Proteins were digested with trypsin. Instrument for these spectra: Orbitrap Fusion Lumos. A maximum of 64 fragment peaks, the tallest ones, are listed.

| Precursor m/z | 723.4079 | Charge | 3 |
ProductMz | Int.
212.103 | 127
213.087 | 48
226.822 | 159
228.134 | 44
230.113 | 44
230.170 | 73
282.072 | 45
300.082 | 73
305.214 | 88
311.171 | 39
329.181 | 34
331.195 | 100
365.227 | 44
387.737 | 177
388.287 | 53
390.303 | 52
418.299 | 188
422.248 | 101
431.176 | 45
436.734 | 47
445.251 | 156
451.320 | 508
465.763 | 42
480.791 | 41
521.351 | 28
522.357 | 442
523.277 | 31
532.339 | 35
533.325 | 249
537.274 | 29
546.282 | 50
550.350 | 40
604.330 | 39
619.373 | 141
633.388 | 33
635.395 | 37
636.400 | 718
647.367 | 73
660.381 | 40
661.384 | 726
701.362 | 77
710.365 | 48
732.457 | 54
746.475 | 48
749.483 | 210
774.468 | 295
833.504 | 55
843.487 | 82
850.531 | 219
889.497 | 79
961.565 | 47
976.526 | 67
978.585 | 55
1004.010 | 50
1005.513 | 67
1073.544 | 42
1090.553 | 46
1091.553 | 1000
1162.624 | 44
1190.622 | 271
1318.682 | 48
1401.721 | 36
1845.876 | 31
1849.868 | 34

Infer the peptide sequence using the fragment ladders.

Given a precursor m/z of 723.4079 and a charge of 3+, the neutral mass equals 2167.202 Da.

y series (read from the C-terminus; start 19.018, water plus a proton):
y1 451.320: +432.302 = K(+304.21)
y2 522.357: +71.037 = A
y3 636.400: +114.043 = N
y4 749.483: +113.083 = L/I
y5 850.531: +101.048 = T
y6 978.585: +128.054 = Q
Intact peptide (MH+) less the final y ion: 1189.62 = a gap, not read here

b ladder, read from the N-terminal end, beginning with a proton (1.007):
b1 418.299: +417.292 = L/I with the terminal +304.21
b2 533.325: +115.026 = D
b3 661.384: +128.059 = Q
b4 774.468: +113.084 = L/I
b5 889.497: +115.029 = possibly D
b6 976.526: +87.029 = S
b7 1091.553: +115.027 = D
b8 1190.622: +99.069 = V
b9 1318.682: +128.060 = Q

From these steps alone: (+304.21)-LDQL<gap 115.029>SDVQTLNAK(+304.21). Mass does not tell L from I, so L stands for either.

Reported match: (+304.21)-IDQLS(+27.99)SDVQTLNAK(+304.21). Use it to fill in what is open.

115.029 = S(+27.99) (calculated 115.027)
The peptide's calculated mass is 2167.198 Da.

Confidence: probable
Alternatives: (+304.21)-IDQLSS(+27.99)DVQTLNAK(+304.21) - outside chance
Marked peaks for the leading candidate: 212.10 internal-QT-H2O, 228.13 internal-VQ, 230.11 internal-QT, 305.21 intact tag, 311.17 internal-VQT-H2O, 329.18 internal-VQT, 390.30 a1, 418.30 b1, 431.18 internal-LS(+27.99)SD, 451.32 y1, 480.79 y6-H2O(2+), 522.36 y2, 533.33 b2, 619.37 y3-NH3, 633.39 a3, 636.40 y3, 661.38 b3, 732.46 y4-NH3, 746.48 a4, 749.48 y4, 774.47 b4, 833.50 y5-NH3, 850.53 y5, 889.50 b5, 961.57 y6-NH3, 976.53 b6, 978.59 y6, 1073.54 b7-H2O, 1091.55 b7, 1162.62 a8, 1190.62 b8, 1318.68 b9, 1401.72 b10-H2O